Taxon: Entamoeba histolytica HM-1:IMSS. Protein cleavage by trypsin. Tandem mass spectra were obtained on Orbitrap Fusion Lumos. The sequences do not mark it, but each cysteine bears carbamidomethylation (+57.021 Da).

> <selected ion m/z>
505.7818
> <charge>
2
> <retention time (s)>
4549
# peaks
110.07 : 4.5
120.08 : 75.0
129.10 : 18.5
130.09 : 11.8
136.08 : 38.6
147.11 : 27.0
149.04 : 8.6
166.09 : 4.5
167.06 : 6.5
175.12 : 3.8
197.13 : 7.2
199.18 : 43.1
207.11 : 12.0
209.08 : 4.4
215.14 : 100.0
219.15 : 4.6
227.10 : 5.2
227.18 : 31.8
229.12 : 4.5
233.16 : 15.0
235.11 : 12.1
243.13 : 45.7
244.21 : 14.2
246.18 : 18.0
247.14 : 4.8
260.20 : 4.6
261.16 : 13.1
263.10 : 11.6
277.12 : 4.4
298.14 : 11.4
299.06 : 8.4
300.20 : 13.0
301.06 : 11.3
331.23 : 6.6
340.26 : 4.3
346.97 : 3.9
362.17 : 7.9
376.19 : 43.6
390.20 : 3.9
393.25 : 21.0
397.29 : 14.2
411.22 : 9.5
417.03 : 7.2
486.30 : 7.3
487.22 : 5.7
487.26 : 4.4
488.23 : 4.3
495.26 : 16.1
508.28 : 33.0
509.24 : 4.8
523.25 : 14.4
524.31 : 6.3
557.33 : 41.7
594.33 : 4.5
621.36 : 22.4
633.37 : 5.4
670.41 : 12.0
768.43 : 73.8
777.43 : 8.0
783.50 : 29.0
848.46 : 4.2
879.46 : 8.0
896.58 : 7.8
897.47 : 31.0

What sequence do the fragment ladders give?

Precursor at m/z 505.7818 and 2+, hence neutral mass 1009.549 Da.

From the C-terminus, the y series, with water plus one proton (19.018) as its origin:
y1 147.11: +128.09 = K
y2 246.18: +99.07 = V
y3 393.25: +147.07 = F
y4 508.28: +115.03 = D
y5 621.36: +113.08 = L/I
y6 768.43: +147.07 = F
y7 897.47: +129.04 = E
The last y ion falls 113.09 short of MH+, which corresponds to L/I

In the b series, reading runs from the N-terminus and begins at a proton (1.007):
b2 243.13: +242.12 = a gap (could be E + L/I, or K + N, in either order)
b3 390.20: +147.07 = F

The spectrum is assigned to LEFIDFVK, calculated mass 1009.548 Da. The ladders do not distinguish L from I.

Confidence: secure, 99%
Fragment ions:
y1 147.11
y2 246.18
y3 393.25
y4 508.28
y5 621.36
y6 768.43
y7 897.47
b2 243.13
b3 390.20
y1-18 129.10
y1-17 130.09
y7-18 879.46
a2 215.14
FV-28 internal 219.15
ID internal 229.12
FI-28 internal 233.16
DF-28 internal 235.11
FV internal 247.14
FI internal 261.16
DF internal 263.10
EF internal 277.12
DFV internal 362.17
FID internal 376.19
FIDF internal 523.25
Imm-F 120.08